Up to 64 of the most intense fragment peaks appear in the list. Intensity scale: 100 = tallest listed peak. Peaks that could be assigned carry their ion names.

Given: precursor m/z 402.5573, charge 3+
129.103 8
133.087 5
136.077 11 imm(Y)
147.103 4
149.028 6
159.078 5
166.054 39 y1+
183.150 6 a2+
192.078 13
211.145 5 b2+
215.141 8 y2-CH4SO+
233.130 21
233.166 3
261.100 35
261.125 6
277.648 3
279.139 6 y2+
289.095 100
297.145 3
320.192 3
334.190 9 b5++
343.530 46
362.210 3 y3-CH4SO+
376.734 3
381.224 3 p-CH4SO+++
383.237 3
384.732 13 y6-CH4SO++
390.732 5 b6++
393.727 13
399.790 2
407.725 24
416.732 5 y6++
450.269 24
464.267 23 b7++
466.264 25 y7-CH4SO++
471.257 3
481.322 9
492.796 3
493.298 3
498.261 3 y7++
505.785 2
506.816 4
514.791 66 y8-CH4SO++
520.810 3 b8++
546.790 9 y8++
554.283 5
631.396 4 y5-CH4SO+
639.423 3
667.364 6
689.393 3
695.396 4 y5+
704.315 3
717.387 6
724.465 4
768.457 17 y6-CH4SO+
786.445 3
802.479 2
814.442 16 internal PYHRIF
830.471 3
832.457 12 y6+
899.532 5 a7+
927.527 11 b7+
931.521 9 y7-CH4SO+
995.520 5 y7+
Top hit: LPYHRIFIM(+15.99) [confident]
Chemical formula: C58H88N14O12S
Precursor mass error: +6.1 ppm
Backbone bonds with an ion: 8 of 8
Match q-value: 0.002
Protein's organism: Homo sapiens
Precursor neutral mass: 1204.650 Da

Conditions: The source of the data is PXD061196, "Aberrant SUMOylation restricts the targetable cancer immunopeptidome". Sample from Homo sapiens. Recorded for this sample: strain: Karpas-1106P; material: cells (cell line); health: primary mediastinal large B-cell lymphoma; extract: HLA class-I bound peptides (W6/32 immunopurification). No enzymatic digestion preceded the measurement of these peptides. For these measurements the instrument was Q Exactive and fragmentation was done by HCD.